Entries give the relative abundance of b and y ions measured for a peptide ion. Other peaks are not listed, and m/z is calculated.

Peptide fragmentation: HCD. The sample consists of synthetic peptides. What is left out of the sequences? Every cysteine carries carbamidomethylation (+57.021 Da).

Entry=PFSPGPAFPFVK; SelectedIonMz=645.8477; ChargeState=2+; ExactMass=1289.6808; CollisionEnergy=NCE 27
147.113,0.088 y1
245.128,0.752 b2
246.181,0.031 y2
332.160,0.996 b3
403.234,0.150 y7^2+
431.745,0.063 y8^2+
480.271,0.362 y9^2+
486.235,0.058 b5
490.302,0.272 y4
523.787,0.395 y10^2+
708.408,0.032 y6
801.393,0.110 b8
805.461,0.177 y7
862.482,0.202 y8
959.535,1.000 y9
1045.514,0.054 b10
1046.567,0.592 y10
1193.635,0.098 y11

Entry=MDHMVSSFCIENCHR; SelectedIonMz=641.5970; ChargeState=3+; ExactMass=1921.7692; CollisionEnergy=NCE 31
175.119,0.207 y1
293.629,0.047 y4^2+
312.178,0.134 y2
358.151,0.035 y5^2+
384.134,0.302 b3
414.693,0.052 y6^2+
472.209,0.157 y3
494.708,0.158 y7^2+
515.174,0.210 b4
548.206,0.027 b9^2+
568.242,0.110 y8^2+
586.251,0.577 y4
611.758,0.053 y9^2+
614.242,0.260 b5
655.274,0.226 y10^2+
701.275,0.111 b6
704.808,0.221 y11^2+
715.294,1.000 y5
788.307,0.154 b7
828.378,0.614 y6
838.858,0.057 y13^2+
935.375,0.147 b8
988.409,0.446 y7
1095.406,0.160 b9
1309.541,0.039 y10

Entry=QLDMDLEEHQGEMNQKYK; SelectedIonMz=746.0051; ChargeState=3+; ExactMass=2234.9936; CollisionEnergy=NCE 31
147.113,0.363 y1
242.150,0.307 b2
310.176,0.500 y2
438.271,0.075 y3
563.271,0.072 y9^2+
631.801,0.324 y10^2+
680.373,0.076 y5
696.322,0.335 y11^2+
760.844,0.361 y12^2+
817.386,0.699 y13^2+
874.899,1.000 y14^2+
940.419,0.375 y15^2+
997.477,0.406 y8
997.933,0.963 y16^2+
1054.475,0.126 y17^2+

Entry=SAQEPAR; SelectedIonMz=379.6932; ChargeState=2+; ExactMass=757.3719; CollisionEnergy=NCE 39
159.076,0.224 b2
175.119,0.565 y1
246.156,0.119 y2
287.135,0.032 b3
343.209,1.000 y3
472.251,0.218 y4
600.310,0.210 y5
671.347,0.025 y6

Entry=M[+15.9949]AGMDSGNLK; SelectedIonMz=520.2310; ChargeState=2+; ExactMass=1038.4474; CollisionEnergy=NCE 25
147.113,0.081 y1
219.080,0.522 b2
260.197,0.034 y2
276.101,0.151 b3
374.240,0.013 y3
407.142,0.061 b4
411.195,0.006 y8^2+
431.261,0.067 y4
518.293,0.326 y5
522.169,0.081 b5
609.201,0.007 b6
633.320,0.367 y6
764.361,0.200 y7
780.265,0.018 b8
821.382,1.000 y8
892.419,0.217 y9

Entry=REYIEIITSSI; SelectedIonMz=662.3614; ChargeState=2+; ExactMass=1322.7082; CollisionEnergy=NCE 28
132.102,0.121 y1
219.134,0.503 y2
286.151,0.014 b2
306.166,0.114 y3
346.174,0.036 b5^2+
402.716,0.183 b6^2+
407.214,0.106 y4
449.214,0.019 b3
459.258,0.209 b7^2+
509.782,0.278 b8^2+
520.298,0.051 y5
562.298,0.070 b4
691.341,0.436 b5
804.425,1.000 b6
917.509,0.886 b7
1018.557,0.353 b8
1105.589,0.289 b9
1192.621,0.095 b10

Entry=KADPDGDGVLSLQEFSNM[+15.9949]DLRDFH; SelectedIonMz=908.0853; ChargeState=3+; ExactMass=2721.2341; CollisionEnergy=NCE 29
156.077,1.000 y1
200.139,0.043 b2
303.145,0.179 y2
315.166,0.396 b3
428.196,0.042 b9^2+
527.246,0.074 b5
528.254,0.159 b11^2+
574.273,0.061 y4
648.825,0.047 b13^2+
649.285,0.071 y10^2+
687.357,0.086 y5
699.294,0.071 b7
713.346,0.097 b14^2+
756.316,0.069 b8
777.836,0.048 y12^2+
802.384,0.103 y6
855.384,0.155 b9
877.894,0.061 y14^2+
887.418,0.107 b17^2+
934.436,0.057 y15^2+
968.468,0.121 b10
1012.481,0.095 y17^2+
1055.500,0.081 b11
1098.505,0.055 y19^2+
1150.495,0.106 y9
1168.584,0.094 b12
1204.545,0.223 y21^2+
1210.555,0.045 b22^2+
1297.563,0.103 y10
1297.577,0.103 y23^2+

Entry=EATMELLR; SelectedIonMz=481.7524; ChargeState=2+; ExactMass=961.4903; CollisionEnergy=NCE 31
175.119,0.235 y1
201.087,0.095 b2
288.203,0.244 y2
302.135,0.044 b3
331.189,0.047 y5^2+
381.713,0.017 y6^2+
401.287,0.488 y3
530.330,1.000 y4
661.370,0.512 y5
762.418,0.473 y6
833.455,0.060 y7

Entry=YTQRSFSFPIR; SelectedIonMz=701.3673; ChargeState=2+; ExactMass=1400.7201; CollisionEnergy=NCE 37
175.119,1.000 y1
265.118,0.089 b2
288.203,0.054 y2
385.256,0.347 y3
435.709,0.017 b7^2+
505.283,0.047 y8^2+
532.324,0.117 y4
549.278,0.108 b4
557.769,0.017 b9^2+
569.312,0.055 y9^2+
619.356,0.227 y5
619.836,0.060 y10^2+
636.310,0.044 b5
766.425,0.219 y6
783.378,0.047 b6
853.457,0.593 y7
870.410,0.200 b7
1017.479,0.473 b8
1114.532,0.018 b9
1227.616,0.106 b10

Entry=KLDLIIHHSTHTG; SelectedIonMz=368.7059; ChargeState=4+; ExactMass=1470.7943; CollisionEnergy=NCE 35
177.087,0.614 y2
179.110,0.013 b3^2+
242.186,0.251 b2
251.616,0.009 y5^2+
259.453,0.009 y7^3+
297.147,0.062 y8^3+
314.146,0.360 y3
320.146,0.281 y6^2+
324.199,0.014 b8^3+
334.842,0.009 y9^3+
357.213,0.787 b3
388.675,1.000 y7^2+
415.194,0.162 y4
445.217,0.389 y8^2+
470.297,0.533 b4
501.759,0.064 y9^2+
502.226,0.218 y5
583.381,0.047 b5
615.815,0.008 y11^2+
639.284,0.558 y6
776.343,0.075 y7
833.524,0.011 b7
889.427,0.009 y8

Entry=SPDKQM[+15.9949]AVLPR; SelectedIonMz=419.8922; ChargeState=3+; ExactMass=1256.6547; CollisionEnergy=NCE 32
136.589,0.010 y2^2+
175.119,0.394 y1
185.092,0.281 b2
193.132,0.022 y3^2+
242.666,0.009 y4^2+
272.172,0.727 y2
278.640,0.014 b5^2+
300.119,0.040 b3
352.158,0.067 b6^2+
385.256,1.000 y3
387.676,0.028 b7^2+
415.731,0.023 y7^2+
428.214,0.042 b4
479.779,0.211 y8^2+
484.324,0.792 y4
537.292,0.467 y9^2+
542.279,0.026 b10^2+
555.361,0.626 y5
556.273,0.099 b5
585.819,0.145 y10^2+
702.397,0.201 y6
774.345,0.052 b7
830.455,0.171 y7
1073.577,0.012 y9

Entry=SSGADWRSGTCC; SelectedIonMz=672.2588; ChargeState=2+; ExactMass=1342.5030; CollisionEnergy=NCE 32
175.071,0.307 b2
179.048,0.751 y1
232.093,0.330 b3
303.130,0.124 b4
339.079,0.610 y2
418.157,0.107 b5
440.127,0.068 y3
584.180,0.105 y5
604.236,0.020 b6
740.281,0.523 y6
760.337,0.255 b7
847.369,0.077 b8
904.391,0.106 b9
926.361,1.000 y7
1005.438,0.236 b10
1041.388,0.831 y8
1112.425,0.216 y9
1165.469,0.154 b11
1169.446,0.500 y10
1256.478,0.019 y11